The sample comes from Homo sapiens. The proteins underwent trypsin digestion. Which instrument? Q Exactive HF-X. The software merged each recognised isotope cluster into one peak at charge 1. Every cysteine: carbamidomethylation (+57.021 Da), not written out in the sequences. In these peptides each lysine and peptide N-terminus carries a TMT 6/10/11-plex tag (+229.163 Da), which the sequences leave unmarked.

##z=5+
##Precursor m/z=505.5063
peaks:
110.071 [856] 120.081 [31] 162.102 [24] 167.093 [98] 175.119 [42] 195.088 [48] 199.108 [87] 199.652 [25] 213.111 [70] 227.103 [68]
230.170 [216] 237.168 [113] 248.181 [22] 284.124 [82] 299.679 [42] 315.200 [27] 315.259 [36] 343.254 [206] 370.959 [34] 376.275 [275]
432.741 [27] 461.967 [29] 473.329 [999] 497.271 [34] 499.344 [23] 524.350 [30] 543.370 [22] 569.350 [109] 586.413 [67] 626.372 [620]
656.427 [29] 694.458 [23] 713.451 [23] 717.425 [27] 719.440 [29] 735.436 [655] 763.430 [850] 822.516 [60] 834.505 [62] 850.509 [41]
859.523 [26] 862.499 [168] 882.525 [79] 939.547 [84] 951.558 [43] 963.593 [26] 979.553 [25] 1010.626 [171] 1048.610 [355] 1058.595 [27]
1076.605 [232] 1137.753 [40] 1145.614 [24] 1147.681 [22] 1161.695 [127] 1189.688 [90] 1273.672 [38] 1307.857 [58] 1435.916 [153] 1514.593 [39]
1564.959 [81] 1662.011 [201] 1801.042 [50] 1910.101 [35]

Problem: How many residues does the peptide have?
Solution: 18 residues.

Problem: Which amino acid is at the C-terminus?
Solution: It is lysine (K).

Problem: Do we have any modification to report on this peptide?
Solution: No, none to report.

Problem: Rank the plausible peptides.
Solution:
  LPEGHVPEGAGLKGHLPK: 99%

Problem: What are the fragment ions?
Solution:
110.071 immonium H
167.093 int(GH-CO)
195.088 int(GH)
199.108 int(PE-CO)
227.103 int(PE)
230.170 tag ion
237.168 y2(2+)
284.124 int(PEG)
315.259 a1
343.254 b1
376.275 y1
473.329 y2
569.350 b3
586.413 y3
626.372 b4
735.436 a5
763.430 b5
834.505 a6
862.499 b6
1137.753 y6
1145.614 b9
1273.672 b11
1307.857 y8
1435.916 y10
1564.959 y11
1662.011 y12
1801.042 b14